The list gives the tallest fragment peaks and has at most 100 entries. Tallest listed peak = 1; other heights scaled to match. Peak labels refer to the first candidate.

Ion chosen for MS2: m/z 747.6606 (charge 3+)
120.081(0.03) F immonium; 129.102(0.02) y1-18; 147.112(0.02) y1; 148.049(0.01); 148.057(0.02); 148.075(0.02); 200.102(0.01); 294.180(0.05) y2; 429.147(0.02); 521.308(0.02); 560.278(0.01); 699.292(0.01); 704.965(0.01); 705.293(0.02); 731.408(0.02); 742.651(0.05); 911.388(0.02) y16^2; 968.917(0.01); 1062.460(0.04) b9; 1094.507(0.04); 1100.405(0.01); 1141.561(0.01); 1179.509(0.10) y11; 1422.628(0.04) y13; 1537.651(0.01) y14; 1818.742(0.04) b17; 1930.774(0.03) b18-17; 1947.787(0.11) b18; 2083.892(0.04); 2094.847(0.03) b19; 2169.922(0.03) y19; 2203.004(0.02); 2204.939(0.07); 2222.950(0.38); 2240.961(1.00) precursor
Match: ASFNHFDKDHGGALGPEEFK, carrying a calcium ion in place of two protons (+37.947 Da) at an undetermined site
Certainty: 40%

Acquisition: organism=Homo sapiens. Affinity purification-mass spectrometry of Twin-Strep-tagged PD-1 expressed in Jurkat T cells to define the PD-1 interactome after contact with Raji B cells, with or without PD-L1 and the superantigen SEE. Cells were lysed before or 2 and 5 min after contact, with untagged PD-1 Jurkat cells as specificity controls, in three biological replicates. The runs here are peak lists from data-dependent runs used for spectral library building. Recorded for this sample: strain: Jurkat T cells with Raji B cells; material: cell lysate; extract: Strep-Tactin affinity purification of PD-1 complexes. The digesting enzyme was trypsin. For these measurements the instrument was Orbitrap Fusion Lumos. Note that fragments of known charge are reported as if singly charged.